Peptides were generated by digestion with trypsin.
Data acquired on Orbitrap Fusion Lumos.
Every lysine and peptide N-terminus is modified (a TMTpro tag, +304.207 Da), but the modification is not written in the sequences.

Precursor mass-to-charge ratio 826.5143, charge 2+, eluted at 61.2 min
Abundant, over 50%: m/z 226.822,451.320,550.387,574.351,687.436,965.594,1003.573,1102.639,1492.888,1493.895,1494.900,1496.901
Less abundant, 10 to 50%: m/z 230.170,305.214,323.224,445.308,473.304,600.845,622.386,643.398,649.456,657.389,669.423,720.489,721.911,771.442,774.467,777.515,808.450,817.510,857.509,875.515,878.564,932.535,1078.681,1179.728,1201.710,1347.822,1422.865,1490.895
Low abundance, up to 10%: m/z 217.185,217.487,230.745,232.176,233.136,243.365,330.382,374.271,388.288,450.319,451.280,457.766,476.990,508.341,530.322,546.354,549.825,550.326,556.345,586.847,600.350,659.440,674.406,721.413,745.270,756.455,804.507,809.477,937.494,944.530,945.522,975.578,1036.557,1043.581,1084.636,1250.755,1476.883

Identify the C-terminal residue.
Residue: lysine (K).

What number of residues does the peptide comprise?
Number of residues: 11.

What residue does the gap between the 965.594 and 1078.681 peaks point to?
Gap: 113.087 | Match: leucine or isoleucine (L/I) | Residue mass: 113.084

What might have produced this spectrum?
PATLSTGAVVK
Match probability: 99%
Alternative assignments: none close

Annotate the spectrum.
- tag ion, 305.214
- a1, 374.271
- a2, 445.308
- y1, 451.320
- b2, 473.304
- a3, 546.354
- y2, 550.387
- b3-H2O, 556.345
- b3, 574.351
- y3, 649.456
- a4, 659.440
- b4-H2O, 669.423
- b4, 687.436
- y4, 720.489
- b5-H2O, 756.455
- b5, 774.467
- y5, 777.515
- precursor-H2O^2, 817.510
- b6-H2O, 857.509
- b6, 875.515
- y6, 878.564
- b7, 932.535
- y7, 965.594
- a8, 975.578
- b8, 1003.573
- y8, 1078.681
- b9-H2O, 1084.636
- b9, 1102.639
- y9, 1179.728
- b10, 1201.710
- y10, 1250.755

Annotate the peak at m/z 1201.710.
m/z 1201.710 is identified as b10, representing the first 10 residues (PATLSTGAVV), charge 1+.